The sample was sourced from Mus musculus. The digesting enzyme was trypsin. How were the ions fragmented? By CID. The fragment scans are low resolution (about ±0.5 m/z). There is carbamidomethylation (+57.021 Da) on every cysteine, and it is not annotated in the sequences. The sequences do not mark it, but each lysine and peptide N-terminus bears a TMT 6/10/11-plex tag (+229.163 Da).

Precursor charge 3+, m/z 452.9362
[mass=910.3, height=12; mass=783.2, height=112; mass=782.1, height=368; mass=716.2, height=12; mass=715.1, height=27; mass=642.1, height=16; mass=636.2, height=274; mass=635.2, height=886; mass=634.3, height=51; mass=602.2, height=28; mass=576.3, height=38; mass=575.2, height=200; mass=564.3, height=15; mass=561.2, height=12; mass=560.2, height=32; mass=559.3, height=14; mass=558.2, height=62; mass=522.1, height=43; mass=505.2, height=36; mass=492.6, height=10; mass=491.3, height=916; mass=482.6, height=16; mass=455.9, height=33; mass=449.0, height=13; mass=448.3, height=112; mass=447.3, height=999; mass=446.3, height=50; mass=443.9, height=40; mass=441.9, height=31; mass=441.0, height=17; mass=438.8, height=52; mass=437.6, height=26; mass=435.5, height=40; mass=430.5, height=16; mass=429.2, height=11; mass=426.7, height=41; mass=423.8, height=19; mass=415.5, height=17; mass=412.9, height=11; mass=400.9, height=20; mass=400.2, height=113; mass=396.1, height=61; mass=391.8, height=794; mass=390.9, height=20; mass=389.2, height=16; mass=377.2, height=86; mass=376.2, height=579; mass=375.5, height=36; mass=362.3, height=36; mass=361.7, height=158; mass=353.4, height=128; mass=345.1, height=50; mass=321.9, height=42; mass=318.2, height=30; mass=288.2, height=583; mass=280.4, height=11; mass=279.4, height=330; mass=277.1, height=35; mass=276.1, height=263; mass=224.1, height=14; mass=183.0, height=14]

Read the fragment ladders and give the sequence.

Precursor: m/z 452.9362; charge: 3+; neutral mass: 1355.787 Da.

The y series goes from the C-terminus, and its starting value is water plus a proton (19.018):
y1 376.2: +357.2 = K(+229.16)
y2 447.3: +71.1 = A
y3 575.2: +127.9 = Q
Remaining mass between the last y ion and MH+: 781.6 = an unread stretch

b fragments, read from the N-terminus, starting with one proton (1.007):
b2 522.1: +521.1 = a gap consistent with E + Y, after taking off the terminal +229.16
b3 635.2: +113.1 = L/I
b4 782.1: +146.9 = F
Spacing between the final b ion and MH+ minus water: 556.7 = an unread stretch

So far the sequence reads <gap 521.1>LFQAK, with masses in place of the unread parts. I and L are not distinguished.

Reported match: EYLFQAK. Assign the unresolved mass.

- (tmt)-EY: calculated 521.269, observed 521.1
Peptide mass: 1355.785 Da (calculated).

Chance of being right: 0.95
Labelled peaks:
* 288.2 = y3(2+)
* 353.4 = y4-NH3(2+)
* 361.7 = y4(2+)
* 376.2 = y1
* 377.2 = y1 isotope
* 391.8 = b4(2+)
* 447.3 = y2
* 448.3 = y2 isotope
* 491.3 = b6(2+)
* 522.1 = b2
* 558.2 = y3-NH3
* 559.3 = y3-NH3 isotope
* 575.2 = y3
* 576.3 = y3 isotope
* 635.2 = b3
* 636.2 = b3 isotope
* 782.1 = b4
* 783.2 = b4 isotope